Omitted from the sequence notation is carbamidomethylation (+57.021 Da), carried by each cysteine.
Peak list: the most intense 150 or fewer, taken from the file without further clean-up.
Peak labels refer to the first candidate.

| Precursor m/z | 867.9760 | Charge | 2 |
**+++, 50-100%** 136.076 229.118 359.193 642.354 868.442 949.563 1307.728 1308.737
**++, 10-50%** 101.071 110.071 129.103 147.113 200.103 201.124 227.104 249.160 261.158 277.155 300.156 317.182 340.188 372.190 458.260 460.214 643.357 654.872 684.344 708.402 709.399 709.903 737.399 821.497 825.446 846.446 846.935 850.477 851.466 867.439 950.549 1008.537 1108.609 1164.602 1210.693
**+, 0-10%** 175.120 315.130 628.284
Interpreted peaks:
147.113: y(1) +K
359.193: y(3) +PD
458.260: y(4) +V
708.402: y(6) +HI
821.497: y(7) +I
1210.693: y(10) +ELF
1307.728: y(11) +P
229.118: b(2) +LD
300.156: b(3) +A
1164.602: b(10)
737.399: b(13)^2 +IVP
129.103: y(1)-18
950.549: y(8)-18
201.124: a(2)
200.103: internal AQ
227.104: internal PE
261.158: internal LF
315.130: internal DAQ
340.188: internal PEL
101.071: Q immonium
110.071: H immonium
709.399: y(6) isotope
1308.737: y(11) isotope
First choice: LDAQPELFIHIVPDK
Assignment confidence: 0.99
PTMs: none | Molecular formula: C81H127N19O23 | Cleavages seen: 11 of 14 | Order not shown by the fragments: L1-D2, E6-F8

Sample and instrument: Protease: trypsin. Note that the instrument was Q Exactive.